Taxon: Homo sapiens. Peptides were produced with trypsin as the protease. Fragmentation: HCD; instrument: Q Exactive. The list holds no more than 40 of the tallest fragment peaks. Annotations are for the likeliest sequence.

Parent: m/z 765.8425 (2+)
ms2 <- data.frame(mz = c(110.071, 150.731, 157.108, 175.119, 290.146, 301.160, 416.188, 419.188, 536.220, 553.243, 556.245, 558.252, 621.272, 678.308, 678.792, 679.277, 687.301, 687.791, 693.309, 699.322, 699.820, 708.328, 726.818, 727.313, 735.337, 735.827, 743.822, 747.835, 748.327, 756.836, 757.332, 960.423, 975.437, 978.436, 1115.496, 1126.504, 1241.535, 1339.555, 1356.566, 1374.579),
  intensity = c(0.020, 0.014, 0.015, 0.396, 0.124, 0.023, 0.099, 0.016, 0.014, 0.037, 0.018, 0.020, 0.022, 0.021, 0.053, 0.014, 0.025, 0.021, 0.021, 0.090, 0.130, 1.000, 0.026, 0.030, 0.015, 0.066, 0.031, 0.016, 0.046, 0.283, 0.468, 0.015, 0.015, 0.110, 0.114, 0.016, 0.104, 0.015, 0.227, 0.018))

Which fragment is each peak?
110.07 = Imm-H; 157.11 = y_1-18; 175.12 = y_1; 290.15 = y_2; 301.16 = internal GSR; 416.19 = b_4; 419.19 = y_3; 536.22 = b_5-17; 553.24 = b_5; 556.25 = y_4; 558.25 = y_9^2; 621.27 = b_11^2; 678.79 = b_12^2; 693.31 = y_5; 699.32 = y_12-18^2; 699.82 = y_12-17^2; 708.33 = y_12^2; 756.84 = precursor-18^2; 757.33 = precursor-17^2; 960.42 = y_8-18; 975.44 = b_9; 978.44 = y_8; 1115.50 = y_9; 1241.54 = b_11; 1356.57 = b_12

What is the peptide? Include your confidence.
DGSRHPTSHHEDR
How sure: 99%
Other possibilities: n/a